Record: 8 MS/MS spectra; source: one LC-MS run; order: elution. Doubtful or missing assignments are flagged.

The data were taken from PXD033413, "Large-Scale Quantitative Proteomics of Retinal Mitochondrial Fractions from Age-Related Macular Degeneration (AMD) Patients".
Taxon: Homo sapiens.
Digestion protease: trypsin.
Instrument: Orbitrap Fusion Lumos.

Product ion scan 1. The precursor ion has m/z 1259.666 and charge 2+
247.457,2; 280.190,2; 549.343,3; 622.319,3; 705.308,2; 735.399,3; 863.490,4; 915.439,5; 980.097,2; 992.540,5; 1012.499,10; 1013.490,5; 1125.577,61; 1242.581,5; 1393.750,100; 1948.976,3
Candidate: ASQPPLSDFPKKPPQPELGDLTR (prob. 0.45)
Ions assigned: 1393.750 (b13) | 1125.577 (y10) | 622.319 (int(PQPELG))

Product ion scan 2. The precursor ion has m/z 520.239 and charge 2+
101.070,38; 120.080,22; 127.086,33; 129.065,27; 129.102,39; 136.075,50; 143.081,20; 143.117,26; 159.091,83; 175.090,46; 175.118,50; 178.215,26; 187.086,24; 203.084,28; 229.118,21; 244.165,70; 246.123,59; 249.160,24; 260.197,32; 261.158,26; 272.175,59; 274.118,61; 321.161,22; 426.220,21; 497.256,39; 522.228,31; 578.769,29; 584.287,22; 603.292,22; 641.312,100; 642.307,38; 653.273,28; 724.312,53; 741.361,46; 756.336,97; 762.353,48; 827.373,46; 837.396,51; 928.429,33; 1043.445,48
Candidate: AMLATMC[Carbamidomethyl]GGK (prob. 0.90)
Theoretical neutral mass: 1038.4660 Da | Protein: Dystrobrevin beta (DTNB, O60941)
Ions assigned: 724.312 (y7) | 837.396 (y8) | 175.090 (a2) | 129.102 (y1-H2O) | 203.084 (b2) | 653.273 (y6) | 261.158 (y3)
Looks chimeric with: GASWIDTADGSANHR (3+), giving 129.065 (b2) | 175.118 (y1) | 426.220 (y3) | 497.256 (y4) | 584.287 (y5) | 641.312 (y6) | 756.336 (y7) | 827.373 (y8) | 928.429 (y9) | 1043.445 (y10)

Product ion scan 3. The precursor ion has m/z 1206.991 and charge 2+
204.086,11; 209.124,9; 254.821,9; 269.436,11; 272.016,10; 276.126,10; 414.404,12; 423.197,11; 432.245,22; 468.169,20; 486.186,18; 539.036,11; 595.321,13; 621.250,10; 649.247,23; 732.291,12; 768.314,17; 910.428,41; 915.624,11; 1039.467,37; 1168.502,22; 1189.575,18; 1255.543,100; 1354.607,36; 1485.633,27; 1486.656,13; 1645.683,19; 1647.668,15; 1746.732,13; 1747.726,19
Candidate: EDTGTYTC[Carbamidomethyl]MVSEEGGNSYGEVK (prob. 0.90)
Theoretical neutral mass: 2411.9733 Da | Protein: Junctional adhesion molecule A (F11R, Q9Y624)
Ions assigned: 1255.543 (y12) | 910.428 (y9) | 1039.467 (y10) | 1354.607 (y13) | 649.247 (b6-H2O) | 432.245 (y4) | 1168.502 (y11) | 1645.683 (y15) | 1747.726 (y16 isotope) | 486.186 (b5-H2O) | 1746.732 (y16)

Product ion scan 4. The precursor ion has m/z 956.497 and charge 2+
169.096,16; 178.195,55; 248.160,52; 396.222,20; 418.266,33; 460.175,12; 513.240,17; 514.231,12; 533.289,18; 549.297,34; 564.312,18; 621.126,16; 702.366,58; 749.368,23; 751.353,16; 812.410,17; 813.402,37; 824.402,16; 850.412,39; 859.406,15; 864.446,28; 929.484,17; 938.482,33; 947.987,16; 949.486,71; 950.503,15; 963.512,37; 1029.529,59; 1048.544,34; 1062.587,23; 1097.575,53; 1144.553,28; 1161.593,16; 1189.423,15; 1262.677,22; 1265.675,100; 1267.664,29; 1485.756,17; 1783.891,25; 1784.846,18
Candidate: KSTGFETLVVTSEDGITK (prob. 0.99)
Theoretical neutral mass: 1910.9837 Da | Protein: Enoyl-CoA delta isomerase 2 (ECI2, O75521)
Ions assigned: 949.486 (y9) | 248.160 (y2) | 850.412 (y8) | 963.512 (b9) | 1048.544 (y10) | 418.266 (y4) | 864.446 (b8) | 1783.891 (y17) | 749.368 (y7) | 1062.587 (b10) | 1262.677 (y12) | 533.289 (y5) | 947.987 (precursor-NH3++) | 751.353 (b7) | 824.402 (b16-NH3++)

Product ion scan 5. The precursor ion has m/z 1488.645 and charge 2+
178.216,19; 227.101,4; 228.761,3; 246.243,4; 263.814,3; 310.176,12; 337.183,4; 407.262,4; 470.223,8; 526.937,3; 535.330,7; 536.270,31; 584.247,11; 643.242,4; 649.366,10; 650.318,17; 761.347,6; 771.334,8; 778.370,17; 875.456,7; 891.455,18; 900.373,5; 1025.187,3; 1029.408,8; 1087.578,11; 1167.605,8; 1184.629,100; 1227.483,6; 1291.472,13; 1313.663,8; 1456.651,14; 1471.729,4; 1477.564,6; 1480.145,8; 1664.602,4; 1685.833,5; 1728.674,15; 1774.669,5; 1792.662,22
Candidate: KPEDWDEEM[Oxidation]DGEWEPPVIQNPEYK (prob. 0.99)
Theoretical neutral mass: 2975.2807 Da | Protein: Calreticulin (CALR, P27797)
Ions assigned: 1184.629 (y10) | 536.270 (y4) | 1792.662 (b14) | 891.455 (y7) | 650.318 (y5) | 778.370 (y6) | 1728.674 (b14-CH4SO) | 1456.651 (precursor-CH4SO++) | 1291.472 (b10) | 310.176 (y2) | 1087.578 (y9) | 649.366 (int(PPVIQN)) | 1167.605 (y10-NH3) | 771.334 (b6) | 1480.145 (precursor-NH3++) | 1029.408 (b8) | 470.223 (b4) | 1313.663 (y11) | 1227.483 (b10-CH4SO) | 761.347 (y6-NH3) | 1774.669 (b14-H2O) | 1685.833 (y14) | 900.373 (b7) | 337.183 (b3-H2O) | 407.262 (int(PPVI)) | 227.101 (int(PE))

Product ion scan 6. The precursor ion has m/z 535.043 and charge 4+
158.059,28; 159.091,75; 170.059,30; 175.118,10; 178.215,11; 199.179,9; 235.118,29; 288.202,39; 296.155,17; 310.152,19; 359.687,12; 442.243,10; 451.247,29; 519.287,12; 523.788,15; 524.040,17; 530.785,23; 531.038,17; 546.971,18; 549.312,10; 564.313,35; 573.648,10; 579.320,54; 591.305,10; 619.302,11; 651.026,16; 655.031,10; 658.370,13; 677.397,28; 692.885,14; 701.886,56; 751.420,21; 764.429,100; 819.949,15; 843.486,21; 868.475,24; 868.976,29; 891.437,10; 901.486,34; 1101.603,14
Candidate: WSKPHVSTLSLHSLFELR (prob. 0.99)
Theoretical neutral mass: 2136.1480 Da | Protein: Electrogenic sodium bicarbonate cotransporter 4 (SLC4A5, Q9BY07)
Ions assigned: 764.429 (y6) | 159.091 (Imm-W) | 701.886 (y12++) | 579.320 (y15+++) | 288.202 (y2) | 564.313 (y4) | 901.486 (y7) | 868.976 (y15++ isotope) | 235.118 (int(PH)) | 451.247 (y7++) | 677.397 (y5) | 868.475 (y15++) | 530.785 (precursor-NH3++++) | 751.420 (y13++) | 310.152 (b5-NH3++) | 546.971 (y14+++) | 531.038 (precursor-NH3++++ isotope) | 651.026 (y17+++) | 819.949 (y14++) | 692.885 (y12-H2O++) | 1101.603 (y9) | 658.370 (y11++) | 359.687 (b6-NH3++) | 619.302 (b5-NH3) | 175.118 (y1) | 442.243 (y7-H2O++)

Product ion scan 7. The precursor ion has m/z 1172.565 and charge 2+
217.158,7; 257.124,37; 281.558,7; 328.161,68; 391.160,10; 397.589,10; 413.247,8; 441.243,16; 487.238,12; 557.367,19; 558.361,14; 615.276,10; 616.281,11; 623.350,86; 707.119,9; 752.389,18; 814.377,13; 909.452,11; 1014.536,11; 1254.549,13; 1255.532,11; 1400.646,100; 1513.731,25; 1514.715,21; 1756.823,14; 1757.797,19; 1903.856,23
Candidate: GAQAIFNELPC[Carbamidomethyl]EYVEPHELK (prob. 0.90)
Theoretical neutral mass: 2343.1205 Da | Protein: Alpha-aminoadipic semialdehyde synthase, mitochondrial (AASS, Q9UDR5)
Ions assigned: 1400.646 (y11) | 623.350 (y5) | 328.161 (b4) | 257.124 (b3) | 1513.731 (y12) | 752.389 (y6) | 441.243 (b5) | 1756.823 (y14) | 814.377 (b8-NH3) | 1014.536 (y8) | 391.160 (int(FNE)) | 413.247 (a5)

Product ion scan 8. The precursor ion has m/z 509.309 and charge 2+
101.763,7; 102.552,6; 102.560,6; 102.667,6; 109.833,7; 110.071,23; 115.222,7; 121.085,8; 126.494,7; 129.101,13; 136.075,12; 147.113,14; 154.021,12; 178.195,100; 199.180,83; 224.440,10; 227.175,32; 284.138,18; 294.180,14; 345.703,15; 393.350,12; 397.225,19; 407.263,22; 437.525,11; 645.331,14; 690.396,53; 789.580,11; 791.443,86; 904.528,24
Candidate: ILTPWLFK (prob. 0.99)
Theoretical neutral mass: 1016.6059 Da | Protein: Ral GTPase-activating protein subunit alpha-1 (RALGAPA1, Q6GYQ0)
Ions assigned: 791.443 (y6) | 199.180 (a2) | 690.396 (y5) | 227.175 (b2) | 904.528 (y7) | 407.263 (y3) | 397.225 (int(PWL)) | 284.138 (int(PW)) | 345.703 (y5++) | 294.180 (y2) | 147.113 (y1) | 129.101 (y1-H2O)